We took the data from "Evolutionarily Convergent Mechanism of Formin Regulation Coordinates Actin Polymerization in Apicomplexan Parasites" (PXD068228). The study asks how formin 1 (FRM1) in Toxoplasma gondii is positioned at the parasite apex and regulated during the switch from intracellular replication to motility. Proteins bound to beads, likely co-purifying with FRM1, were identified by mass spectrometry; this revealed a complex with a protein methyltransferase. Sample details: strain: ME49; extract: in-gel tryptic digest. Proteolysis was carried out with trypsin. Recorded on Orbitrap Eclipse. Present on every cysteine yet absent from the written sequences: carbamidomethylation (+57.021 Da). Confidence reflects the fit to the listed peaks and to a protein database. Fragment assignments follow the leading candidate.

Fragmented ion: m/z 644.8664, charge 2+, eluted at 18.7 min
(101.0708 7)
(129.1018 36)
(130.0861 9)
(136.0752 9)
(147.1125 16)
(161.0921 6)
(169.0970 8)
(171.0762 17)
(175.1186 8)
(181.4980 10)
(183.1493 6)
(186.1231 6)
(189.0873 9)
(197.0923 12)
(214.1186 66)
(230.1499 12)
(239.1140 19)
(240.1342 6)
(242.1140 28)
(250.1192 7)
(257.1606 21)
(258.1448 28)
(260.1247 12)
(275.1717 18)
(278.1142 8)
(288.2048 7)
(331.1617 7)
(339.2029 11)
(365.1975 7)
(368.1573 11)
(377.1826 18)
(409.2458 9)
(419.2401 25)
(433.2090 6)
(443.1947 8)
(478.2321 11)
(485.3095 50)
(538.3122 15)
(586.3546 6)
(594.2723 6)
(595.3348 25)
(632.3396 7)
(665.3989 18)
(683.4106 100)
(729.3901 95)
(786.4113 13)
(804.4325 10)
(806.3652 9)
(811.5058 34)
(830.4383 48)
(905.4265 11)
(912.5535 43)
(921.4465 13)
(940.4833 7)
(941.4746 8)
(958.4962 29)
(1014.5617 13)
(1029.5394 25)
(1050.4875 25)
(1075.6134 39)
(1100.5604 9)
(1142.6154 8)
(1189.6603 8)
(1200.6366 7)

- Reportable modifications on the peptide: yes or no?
  No modifications to list.

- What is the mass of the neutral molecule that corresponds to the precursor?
  Applying (m/z − 1.00728) × 2 yields 1287.718 Da.

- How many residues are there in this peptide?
  It contains 11 residues.

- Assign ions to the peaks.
  147.1125: y1 +K, 275.1717: y2 +Q, 485.3095: y4 +PI, 586.3546: y5 +T, 683.4106: y6 +P, 811.5058: y7 +K, 912.5535: y8 +T, 1075.6134: y9 +Y, 538.3122: y9²⁺, 1189.6603: y10 +N, 595.3348: y10²⁺, 214.1186: b2 +VN, 377.1826: b3 +Y, 478.2321: b4 +T, 804.4325: b7 +KPT, 1014.5617: b9 +PI, 1142.6154: b10 +Q, 129.1018: y1-H2O, 130.0861: y1-NH3, 257.1606: y2-H2O, 258.1448: y2-NH3, 665.3989: y6-H2O, 197.0923: b2-NH3, 786.4113: b7-H2O, 186.1231: a2, 230.1499: int(TK), 250.1192: int(NY-CO), 278.1142: int(NY), 339.2029: int(PIQ), 409.2458: int(PTPI), 101.0708: imm Q, 136.0752: imm Y

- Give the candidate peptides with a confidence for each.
  * VNYTKPTPIQK | 0.99
Another precursor seems to contribute: TSAAQTPSQELR, charge 2, m/z 644.83; its peaks: 175.1186: y1, 189.0873: b2, 260.1247: b3, 288.2048: y2, 331.1617: b4, 632.3396: y5, 729.3901: y6, 830.4383: y7, 958.4962: y8, 1029.5394: y9